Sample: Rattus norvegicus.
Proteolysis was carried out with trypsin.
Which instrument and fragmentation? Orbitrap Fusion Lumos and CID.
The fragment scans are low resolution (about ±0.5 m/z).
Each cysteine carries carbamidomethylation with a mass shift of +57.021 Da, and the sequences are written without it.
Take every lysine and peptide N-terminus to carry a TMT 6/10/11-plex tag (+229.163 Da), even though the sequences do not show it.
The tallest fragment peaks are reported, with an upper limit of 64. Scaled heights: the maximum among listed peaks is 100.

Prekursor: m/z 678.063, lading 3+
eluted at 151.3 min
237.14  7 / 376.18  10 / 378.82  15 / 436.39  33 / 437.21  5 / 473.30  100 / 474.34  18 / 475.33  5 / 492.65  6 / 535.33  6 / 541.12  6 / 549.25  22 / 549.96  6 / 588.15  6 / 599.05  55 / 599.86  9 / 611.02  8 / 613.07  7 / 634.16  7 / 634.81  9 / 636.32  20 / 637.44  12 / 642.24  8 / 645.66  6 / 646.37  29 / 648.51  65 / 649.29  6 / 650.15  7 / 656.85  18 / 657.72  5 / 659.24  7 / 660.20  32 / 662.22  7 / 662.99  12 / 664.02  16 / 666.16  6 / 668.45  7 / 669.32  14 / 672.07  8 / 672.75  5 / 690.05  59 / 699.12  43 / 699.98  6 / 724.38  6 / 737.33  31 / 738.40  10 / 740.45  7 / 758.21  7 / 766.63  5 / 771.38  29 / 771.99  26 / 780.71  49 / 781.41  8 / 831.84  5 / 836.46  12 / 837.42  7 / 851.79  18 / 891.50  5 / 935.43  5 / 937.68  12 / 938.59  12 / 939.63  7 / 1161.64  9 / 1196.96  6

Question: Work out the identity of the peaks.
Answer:
m/z 376.18: y1
m/z 473.30: y2
m/z 237.14: y2++
m/z 636.32: y3
m/z 737.33: y4
m/z 836.46: y5
m/z 935.43: y6
m/z 1161.64: y8
m/z 378.82: b5++
m/z 436.39: b6++
m/z 492.65: b7++
m/z 599.05: b9++
m/z 648.51: b10++
m/z 699.12: b11++
m/z 780.71: b12++
m/z 690.05: b11-H2O++
m/z 771.38: b12-H2O++
m/z 549.25: b8++ or y12+++
m/z 672.07: precursor-H2O+++
m/z 474.34: y2 iso1
m/z 837.42: y5 iso1

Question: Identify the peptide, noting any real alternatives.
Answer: SARPDDLLVVTYPK - 0.99

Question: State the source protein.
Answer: Sulfotransferase 1E1 (Sult1e1, P52844), residues 35 to 48.